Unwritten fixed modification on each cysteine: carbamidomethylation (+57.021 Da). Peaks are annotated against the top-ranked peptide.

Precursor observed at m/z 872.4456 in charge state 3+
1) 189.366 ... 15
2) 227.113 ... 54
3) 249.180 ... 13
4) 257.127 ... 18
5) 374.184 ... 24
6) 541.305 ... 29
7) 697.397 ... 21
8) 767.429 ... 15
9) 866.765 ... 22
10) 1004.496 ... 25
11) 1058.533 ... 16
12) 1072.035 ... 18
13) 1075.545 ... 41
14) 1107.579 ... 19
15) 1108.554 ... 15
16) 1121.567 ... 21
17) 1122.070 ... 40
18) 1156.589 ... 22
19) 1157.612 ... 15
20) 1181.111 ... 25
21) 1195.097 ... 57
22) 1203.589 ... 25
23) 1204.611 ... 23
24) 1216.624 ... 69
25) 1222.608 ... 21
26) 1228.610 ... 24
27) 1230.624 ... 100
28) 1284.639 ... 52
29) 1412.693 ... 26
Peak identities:
mz,ion
227.11,y2
374.18,y3
1156.59,y10
1284.64,y12
1412.69,y13
541.31,b5
697.40,b7
1004.50,b10
1075.55,b11
1203.59,b12
1072.04,b21^2
1121.57,b22^2
1195.10,b23^2
1230.62,b24^2
1058.53,b11-17
866.77,precursor-17^3
1122.07,b22^2 isotope
Proposed peptides:
1. GLRVDGVSYGAQQGAMEGRPIVFAH 90%
Theoretical neutral mass: 2614.3074 Da
Precursor mass error: +2.9 ppm
Share of listed intensity explained: 69%
From protein: LTD domain-containing protein (ASPBRDRAFT_61553, A0A1L9V2F2)
Position in protein: 338-362
Organism: Aspergillus brasiliensis
Measured neutral mass: 2614.315 Da
Order not fixed by the main ion series: G1-D5, G6-V7, S8-G10, G14-A15, M16-I21

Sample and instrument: The sample analysed here came from Aspergillus brasiliensis CBS 101740. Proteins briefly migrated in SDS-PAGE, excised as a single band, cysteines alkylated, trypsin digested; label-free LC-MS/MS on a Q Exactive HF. Experimental condition: strain: CBS 101740; material: conidia; treatment: pulsed light; dose: 1.24 J/cm2. Proteins were digested with trypsin. Acquisition was done on Q Exactive HF.